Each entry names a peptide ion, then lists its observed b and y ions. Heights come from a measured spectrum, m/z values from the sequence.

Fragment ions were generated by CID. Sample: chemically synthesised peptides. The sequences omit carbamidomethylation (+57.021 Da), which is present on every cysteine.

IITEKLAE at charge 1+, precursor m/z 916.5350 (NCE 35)
328.223 2 b3
457.266 8 b4
460.277 7 y4
585.361 25 b5
589.319 4 y5
690.367 11 y6
698.445 94 b6
769.482 100 b7

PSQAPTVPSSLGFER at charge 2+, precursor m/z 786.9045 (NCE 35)
313.151 7 b3
384.188 24 b4
481.241 2 b5
508.251 4 y4
582.288 2 b6
595.314 6 y11++
621.336 2 y5
630.833 3 y12++
681.357 25 b7
694.862 3 y13++
708.367 2 y6
738.378 2 y14++
778.409 20 b8
795.400 2 y7
892.452 97 y8
991.521 6 y9
1065.557 2 b11
1092.568 4 y10
1189.621 100 y11
1260.658 16 y12
1398.690 2 b14

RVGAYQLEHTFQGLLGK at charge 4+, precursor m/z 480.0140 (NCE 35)
204.134 3 y2
244.166 1 y5++
274.153 4 b5++
308.195 2 y6++
313.198 1 b3
317.218 7 y3
338.182 27 b6++
381.729 3 y7++
384.235 24 b4
385.868 3 b10+++
394.724 18 b7++
414.900 7 y11+++
430.302 3 y4
434.891 4 b11+++
457.586 15 y12+++
459.246 6 b8++
487.324 15 y5
496.585 5 b13+++
500.782 3 y9++
511.940 5 y13+++
527.775 1 b9++
534.279 6 b14+++
535.619 2 y14+++
547.299 21 b5
565.304 32 y10++
571.974 6 b15+++
578.299 8 b10++
590.981 1 b16+++
615.382 7 y6
621.846 100 y11++
651.833 8 b11++
675.357 8 b6
685.875 21 y12++
715.862 3 b12++
744.373 12 b13++
800.915 3 b14++

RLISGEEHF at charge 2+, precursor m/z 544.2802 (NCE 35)
166.086 2 y1
303.145 10 y2
383.277 4 b3
432.188 9 y3
461.741 100 b8++
527.330 19 b5
656.373 27 b6
705.284 2 y6
785.415 52 b7
922.474 5 b8
931.452 2 y8

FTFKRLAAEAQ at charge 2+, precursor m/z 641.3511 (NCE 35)
218.114 21 y2
249.123 11 b2
340.698 2 b5++
347.156 6 y3
379.711 2 y7++
396.192 4 b3
397.240 2 b6++
418.193 15 y4
432.758 6 b7++
443.759 15 y8++
468.277 11 b8++
489.230 6 y5
517.293 49 y9++
524.287 21 b4
532.798 81 b9++
567.817 23 y10++
568.317 100 b10++
602.314 13 y6
680.388 19 b5
758.416 47 y7
793.472 23 b6
864.509 81 b7
886.510 25 y8
935.546 60 b8
1033.579 30 y9
1064.589 62 b9
1135.626 75 b10

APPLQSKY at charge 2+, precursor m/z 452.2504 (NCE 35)
169.097 21 b2
182.081 22 y1
266.150 3 b3
310.176 2 y2
361.713 22 b7++
368.205 30 y6++
379.234 5 b4
397.208 6 y3
416.732 57 y7++
507.293 6 b5
525.267 5 y4
594.325 4 b6
638.351 4 y5
722.420 22 b7
735.404 100 y6
832.456 1 y7

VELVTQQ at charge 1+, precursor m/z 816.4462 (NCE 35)
275.135 9 y2
342.202 13 b3
376.183 54 y3
441.271 22 b4
475.251 16 y4
542.318 14 b5
588.335 27 y5
670.377 100 b6
717.378 4 y6